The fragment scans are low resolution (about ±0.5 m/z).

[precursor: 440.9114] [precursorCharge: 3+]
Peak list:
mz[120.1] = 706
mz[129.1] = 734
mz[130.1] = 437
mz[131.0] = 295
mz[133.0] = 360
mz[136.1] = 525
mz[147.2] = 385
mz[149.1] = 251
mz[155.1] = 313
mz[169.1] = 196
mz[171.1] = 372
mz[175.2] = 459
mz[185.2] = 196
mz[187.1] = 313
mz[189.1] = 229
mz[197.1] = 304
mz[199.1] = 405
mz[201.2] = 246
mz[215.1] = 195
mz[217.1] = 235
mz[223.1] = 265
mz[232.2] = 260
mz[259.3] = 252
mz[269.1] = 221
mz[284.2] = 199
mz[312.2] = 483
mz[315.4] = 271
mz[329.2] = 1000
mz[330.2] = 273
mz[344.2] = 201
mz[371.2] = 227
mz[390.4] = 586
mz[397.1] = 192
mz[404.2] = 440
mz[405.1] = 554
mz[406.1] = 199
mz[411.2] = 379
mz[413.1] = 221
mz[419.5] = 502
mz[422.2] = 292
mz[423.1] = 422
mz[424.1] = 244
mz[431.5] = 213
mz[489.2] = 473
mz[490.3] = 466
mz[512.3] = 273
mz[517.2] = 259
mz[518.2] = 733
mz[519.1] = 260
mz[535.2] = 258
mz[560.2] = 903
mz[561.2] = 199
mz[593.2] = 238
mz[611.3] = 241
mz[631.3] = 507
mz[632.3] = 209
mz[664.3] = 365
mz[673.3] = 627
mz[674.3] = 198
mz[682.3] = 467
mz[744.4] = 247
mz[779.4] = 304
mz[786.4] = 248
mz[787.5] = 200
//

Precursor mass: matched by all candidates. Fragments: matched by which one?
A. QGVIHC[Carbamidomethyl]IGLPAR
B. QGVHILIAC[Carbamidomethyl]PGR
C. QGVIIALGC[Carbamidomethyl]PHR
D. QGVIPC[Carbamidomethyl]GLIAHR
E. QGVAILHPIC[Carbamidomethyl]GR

B; QGVHILIAC[Carbamidomethyl]PGR. Matched b and y ions: 5 for A, 10 for B, 4 for C, 3 for D and 3 for E.

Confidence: 0.99
Identified fragments: [(169.1, "b2-NH3"), (175.2, "y1"), (215.1, "y2-NH3"), (232.2, "y2"), (329.2, "y3"), (404.2, "b4-H2O"), (422.2, "b4"), (489.2, "y4"), (535.2, "b5"), (560.2, "y5"), (561.2, "y5 isotope"), (673.3, "y6"), (674.3, "y6 isotope"), (786.4, "y7")]